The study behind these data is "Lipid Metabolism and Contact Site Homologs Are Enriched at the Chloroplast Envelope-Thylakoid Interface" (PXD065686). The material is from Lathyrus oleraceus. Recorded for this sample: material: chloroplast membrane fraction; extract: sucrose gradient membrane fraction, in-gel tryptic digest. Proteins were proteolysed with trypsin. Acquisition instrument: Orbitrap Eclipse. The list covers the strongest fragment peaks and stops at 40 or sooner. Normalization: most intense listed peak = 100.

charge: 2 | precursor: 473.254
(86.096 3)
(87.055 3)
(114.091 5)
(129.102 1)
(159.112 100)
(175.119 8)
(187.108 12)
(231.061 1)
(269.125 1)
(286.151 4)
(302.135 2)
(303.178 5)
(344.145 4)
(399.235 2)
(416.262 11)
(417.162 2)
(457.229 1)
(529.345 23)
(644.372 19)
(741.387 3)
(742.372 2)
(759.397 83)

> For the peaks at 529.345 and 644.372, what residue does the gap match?
The difference is 115.027, which corresponds to aspartate (D), residue mass 115.027.

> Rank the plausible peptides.
SVDDLLQR [99%]

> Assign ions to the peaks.
175.119 -> y1 +R, 303.178 -> y2 +Q, 416.262 -> y3 +L, 529.345 -> y4 +L, 644.372 -> y5 +D, 759.397 -> y6 +D, 187.108 -> b2 +SV, 302.135 -> b3 +D, 417.162 -> b4 +D, 286.151 -> y2-NH3, 399.235 -> y3-NH3, 741.387 -> y6-H2O, 742.372 -> y6-NH3, 159.112 -> a2, 231.061 -> int(DD), 344.145 -> int(DDL), 457.229 -> int(DDLL), 86.096 -> imm. L/I

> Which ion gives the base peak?
m/z 159.112 is labelled a2, which refers to the first 2 residues (SV), charge 1+, minus CO.

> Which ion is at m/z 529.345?
The ion at m/z 529.345 is y4, corresponding to the last 4 residues (LLQR), charge 1+.